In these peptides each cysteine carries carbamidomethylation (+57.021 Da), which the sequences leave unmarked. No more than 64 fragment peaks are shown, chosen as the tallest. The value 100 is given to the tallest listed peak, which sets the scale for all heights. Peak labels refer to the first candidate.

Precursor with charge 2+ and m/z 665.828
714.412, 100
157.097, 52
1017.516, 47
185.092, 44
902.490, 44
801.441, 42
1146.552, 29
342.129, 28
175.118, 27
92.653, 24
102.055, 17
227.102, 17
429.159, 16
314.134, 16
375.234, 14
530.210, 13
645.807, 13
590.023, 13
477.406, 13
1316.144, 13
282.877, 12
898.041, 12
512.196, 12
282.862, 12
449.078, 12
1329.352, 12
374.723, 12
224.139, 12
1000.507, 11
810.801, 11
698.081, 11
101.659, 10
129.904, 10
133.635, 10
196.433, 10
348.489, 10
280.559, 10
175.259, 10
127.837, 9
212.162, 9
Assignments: 102.055 (immonium E), 157.097 (a2), 175.118 (y1), 185.092 (b2), 227.102 (int PE), 314.134 (b3), 342.129 (int PED), 375.234 (y3), 429.159 (b4), 512.196 (b5-H2O), 530.210 (b5), 714.412 (y6), 801.441 (y7), 902.490 (y8), 1017.516 (y9), 1146.552 (y10)
Peptide: SPEDTSPIETVR
How sure: 0.99
Mods: none | Theoretical neutral mass: 1329.6412 Da | Backbone bonds with an ion: 7 of 11 | From protein: Alpha-2-macroglobulin-like (LOC115574604, A0A671U9S6) | Location: 724-735 | Taxon: Sparus aurata | Order taken from the database: S1-P2, P7-E9, T10-V11

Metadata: Origin (species): Sparus aurata. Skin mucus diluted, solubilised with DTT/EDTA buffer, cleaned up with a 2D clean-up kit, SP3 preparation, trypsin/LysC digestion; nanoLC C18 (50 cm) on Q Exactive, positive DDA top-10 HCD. Recorded for this sample: material: skin mucus; treatment: hypoxia. The protein sample was treated with trypsin for digestion. Instrument = Q Exactive.